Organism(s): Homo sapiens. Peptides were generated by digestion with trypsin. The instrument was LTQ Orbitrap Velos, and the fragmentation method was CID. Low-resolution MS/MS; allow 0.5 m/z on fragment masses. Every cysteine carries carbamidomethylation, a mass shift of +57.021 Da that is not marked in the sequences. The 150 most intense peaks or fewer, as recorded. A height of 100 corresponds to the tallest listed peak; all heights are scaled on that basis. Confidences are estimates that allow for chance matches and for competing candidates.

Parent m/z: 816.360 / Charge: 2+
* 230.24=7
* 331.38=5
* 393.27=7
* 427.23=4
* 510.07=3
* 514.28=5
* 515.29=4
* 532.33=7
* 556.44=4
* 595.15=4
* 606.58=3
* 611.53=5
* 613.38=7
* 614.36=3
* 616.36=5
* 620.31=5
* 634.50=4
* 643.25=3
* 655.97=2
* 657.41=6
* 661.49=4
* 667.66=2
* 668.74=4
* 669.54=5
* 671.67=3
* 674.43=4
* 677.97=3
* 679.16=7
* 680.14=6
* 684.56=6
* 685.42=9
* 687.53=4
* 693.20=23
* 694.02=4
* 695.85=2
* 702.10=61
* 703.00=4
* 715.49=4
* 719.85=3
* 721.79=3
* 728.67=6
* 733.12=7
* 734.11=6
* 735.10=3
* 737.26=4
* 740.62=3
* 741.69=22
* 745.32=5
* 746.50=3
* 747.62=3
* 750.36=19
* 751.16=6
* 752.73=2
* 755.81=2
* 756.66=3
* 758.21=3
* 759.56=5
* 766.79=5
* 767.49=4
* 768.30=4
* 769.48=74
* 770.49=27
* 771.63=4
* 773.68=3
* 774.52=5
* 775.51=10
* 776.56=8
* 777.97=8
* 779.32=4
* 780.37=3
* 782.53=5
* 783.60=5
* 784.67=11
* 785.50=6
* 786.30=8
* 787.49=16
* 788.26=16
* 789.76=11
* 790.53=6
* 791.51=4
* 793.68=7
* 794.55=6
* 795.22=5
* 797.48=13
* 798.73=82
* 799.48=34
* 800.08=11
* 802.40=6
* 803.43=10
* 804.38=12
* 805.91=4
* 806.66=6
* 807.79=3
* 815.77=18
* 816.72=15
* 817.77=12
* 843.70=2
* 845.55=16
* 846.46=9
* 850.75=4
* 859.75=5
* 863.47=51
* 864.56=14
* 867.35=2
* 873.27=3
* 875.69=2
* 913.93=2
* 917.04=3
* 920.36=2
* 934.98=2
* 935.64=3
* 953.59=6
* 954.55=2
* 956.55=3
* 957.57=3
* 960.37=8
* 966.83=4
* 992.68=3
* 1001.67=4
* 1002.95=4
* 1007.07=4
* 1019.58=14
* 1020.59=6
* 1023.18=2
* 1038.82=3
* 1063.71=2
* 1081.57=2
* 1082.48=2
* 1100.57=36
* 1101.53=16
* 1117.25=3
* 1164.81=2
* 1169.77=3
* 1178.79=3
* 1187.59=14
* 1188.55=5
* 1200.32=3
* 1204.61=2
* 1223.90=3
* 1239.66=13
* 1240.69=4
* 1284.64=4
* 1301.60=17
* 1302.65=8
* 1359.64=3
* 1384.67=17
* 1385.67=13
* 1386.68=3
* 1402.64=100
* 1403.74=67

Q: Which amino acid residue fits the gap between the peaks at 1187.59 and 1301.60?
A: The peaks are 114.01 apart, matching asparagine (N) with residue mass 114.04.

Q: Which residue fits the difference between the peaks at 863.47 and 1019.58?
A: Gap 156.11: arginine (R), residue mass 156.10.

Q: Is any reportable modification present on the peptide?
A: The answer is no.

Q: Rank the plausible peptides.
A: GGYDGYRPSFSNTPN
Assignment confidence: 0.99
Not ruled out: none found

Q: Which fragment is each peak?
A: 230.24 -> y2, 532.33 -> y5, 863.47 -> y8, 1019.58 -> y9, 1239.66 -> y11, 788.26 -> y14 2+, 393.27 -> b4, 613.38 -> b6, 769.48 -> b7, 1100.57 -> b10, 1187.59 -> b11, 1301.60 -> b12, 1402.64 -> b13, 702.10 -> b13 2+, 427.23 -> y4-H2O, 514.28 -> y5-H2O, 845.55 -> y8-H2O, 1284.64 -> b12-NH3, 1384.67 -> b13-H2O, 750.36 -> b14 2+ or y13-H2O 2+, 614.36 -> b6 M+1, 770.49 -> b7 M+1, 864.56 -> y8 M+1, 1020.59 -> y9 M+1, 1101.53 -> b10 M+1, 1188.55 -> b11 M+1, 1240.69 -> y11 M+1, 1302.65 -> b12 M+1, 1403.74 -> b13 M+1

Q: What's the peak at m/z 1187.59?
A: m/z 1187.59 is assigned as b11, that is, the first 11 residues (GGYDGYRPSFS), charge 1+.

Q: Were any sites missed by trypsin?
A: None present.

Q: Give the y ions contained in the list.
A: y2, y5, y8, y9, y11 and y14.

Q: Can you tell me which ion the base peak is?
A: m/z 1402.64 is identified as b13, representing the first 13 residues (GGYDGYRPSFSNT), charge 1+.